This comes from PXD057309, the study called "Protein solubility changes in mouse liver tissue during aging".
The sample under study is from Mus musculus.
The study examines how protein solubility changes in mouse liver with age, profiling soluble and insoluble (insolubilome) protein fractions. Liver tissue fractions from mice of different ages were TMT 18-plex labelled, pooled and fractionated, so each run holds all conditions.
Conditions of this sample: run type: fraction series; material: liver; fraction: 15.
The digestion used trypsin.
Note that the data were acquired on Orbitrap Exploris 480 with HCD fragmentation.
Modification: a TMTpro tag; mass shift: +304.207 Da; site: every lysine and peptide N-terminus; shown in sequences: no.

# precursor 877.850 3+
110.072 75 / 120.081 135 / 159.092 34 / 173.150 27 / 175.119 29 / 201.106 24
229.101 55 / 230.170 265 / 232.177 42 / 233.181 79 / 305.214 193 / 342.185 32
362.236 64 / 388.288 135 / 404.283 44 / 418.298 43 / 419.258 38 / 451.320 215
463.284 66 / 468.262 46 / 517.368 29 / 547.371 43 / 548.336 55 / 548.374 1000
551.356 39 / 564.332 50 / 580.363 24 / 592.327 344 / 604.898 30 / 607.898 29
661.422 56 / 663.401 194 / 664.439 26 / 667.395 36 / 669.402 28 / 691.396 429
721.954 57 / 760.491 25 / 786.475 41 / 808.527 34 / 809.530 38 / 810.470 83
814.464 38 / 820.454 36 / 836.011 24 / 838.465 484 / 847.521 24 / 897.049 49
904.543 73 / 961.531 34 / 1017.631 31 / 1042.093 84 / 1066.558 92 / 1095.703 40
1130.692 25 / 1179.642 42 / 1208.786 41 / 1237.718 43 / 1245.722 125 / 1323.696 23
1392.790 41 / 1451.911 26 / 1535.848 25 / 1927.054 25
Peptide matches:
* NIHKLLDEVFFSEK | 99%
Monoisotopic mass: 2630.5254 Da | Backbone bonds with an ion: 12 of 13 | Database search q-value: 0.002 | Protein match: Proteasome subunit alpha type-4 (Psma4, Q9R1P0) | Protein's organism: Mus musculus | Precursor neutral mass: 2630.528 Da
Fragment ions: [(110.072, "imm(H)"), (120.081, "imm(F)"), (305.214, "intact tag"), (419.258, "b_1+"), (451.320, "y_1+"), (551.356, "b_4++"), (580.363, "y_2+"), (607.898, "b_5++"), (664.439, "b_6++"), (667.395, "y_3+"), (669.402, "b_3+"), (721.954, "b_7++"), (786.475, "b_8++"), (814.464, "y_4+"), (836.011, "b_9++"), (961.531, "y_5+"), (1042.093, "y_12-NH3++")]
Probably co-isolated: GTEVFPMLGSVLKDPK (3+), giving b_2+ 463.284, y_2+ 548.374, b_3+ 592.327, y_3+ 663.401, b_4+ 691.396, b_5+ 838.465, b_7+ 1066.558, y_4+ 1095.703, b_8+ 1179.642, y_5+ 1208.786, b_10+ 1323.696, y_8+ 1451.911, b_12+ 1535.848